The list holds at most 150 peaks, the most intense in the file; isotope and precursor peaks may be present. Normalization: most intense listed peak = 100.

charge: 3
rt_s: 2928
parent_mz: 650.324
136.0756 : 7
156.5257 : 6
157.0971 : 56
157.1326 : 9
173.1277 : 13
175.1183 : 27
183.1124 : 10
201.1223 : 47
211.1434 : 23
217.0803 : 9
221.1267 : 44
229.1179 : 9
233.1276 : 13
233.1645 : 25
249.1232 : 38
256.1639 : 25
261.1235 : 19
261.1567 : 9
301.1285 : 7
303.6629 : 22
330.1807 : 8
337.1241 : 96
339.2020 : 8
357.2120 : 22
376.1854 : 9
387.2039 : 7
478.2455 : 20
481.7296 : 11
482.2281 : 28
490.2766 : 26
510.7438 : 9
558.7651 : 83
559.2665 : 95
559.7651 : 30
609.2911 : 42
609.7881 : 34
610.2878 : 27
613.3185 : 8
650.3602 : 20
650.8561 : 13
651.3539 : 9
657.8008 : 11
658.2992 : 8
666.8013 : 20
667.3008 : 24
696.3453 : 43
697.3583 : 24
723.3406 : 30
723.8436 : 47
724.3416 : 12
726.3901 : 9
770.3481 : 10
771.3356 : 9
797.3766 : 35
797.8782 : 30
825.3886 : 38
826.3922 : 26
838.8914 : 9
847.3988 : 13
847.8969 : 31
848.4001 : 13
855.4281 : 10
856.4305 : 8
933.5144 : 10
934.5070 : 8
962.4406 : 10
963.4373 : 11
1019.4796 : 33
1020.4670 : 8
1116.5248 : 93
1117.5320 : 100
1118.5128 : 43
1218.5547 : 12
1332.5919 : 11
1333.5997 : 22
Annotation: 175.1183: y1 +R, 478.2455: y4 +TAM, 696.3453: y6 +AF, 825.3886: y7 +E, 962.4406: y8 +H, 481.7296: y8++, 1019.4796: y9 +G, 1116.5248: y10 +P, 558.7651: y10++, 609.2911: y11++ +T, 1332.5919: y12 +D, 666.8013: y12++, 723.3406: y13++ +L, 847.3988: y15++ +TF, 157.0971: b2 +GV, 256.1639: b3 +V, 357.2120: b4 +T, 657.8008: y12-H2O++, 838.8914: y15-NH3++, 339.2020: b4-H2O, 376.1854: internal FLD, 559.2665: y10++ 13C, 559.7651: y10++ 13C2, 609.7881: y11++ 13C, 610.2878: y11++ 13C2, 658.2992: y12-H2O++ 13C, 667.3008: y12++ 13C, 723.8436: y13++ 13C, 724.3416: y13++ 13C2, 826.3922: y7 13C, 963.4373: y8 13C, 1117.5320: y10 13C
Top candidate: GVVTFLDTPGHEAFTAMR
Chance of being right: 99%
Mods: none
Calculated monoisotopic mass: 1947.9513 Da
Backbone bonds with an ion: 13 of 17
Measured neutral mass: 1947.950 Da
Residues the ladder does not order: G1-V2, A13-F14, T15-M17

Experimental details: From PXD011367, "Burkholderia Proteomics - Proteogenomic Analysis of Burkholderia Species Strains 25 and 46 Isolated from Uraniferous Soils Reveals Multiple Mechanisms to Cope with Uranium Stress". Organism(s): Burkholderia sp. H5.7(2011). Sample details: strain: SRS-46; genome: SAMN08567954; material: cells; treatment: untreated (no uranium); dose: 0 µM uranium; time: 1 day; medium: 4 M medium with 0.04% yeast extract. Peptides were produced with trypsin as the protease. MS/MS acquired on Q Exactive.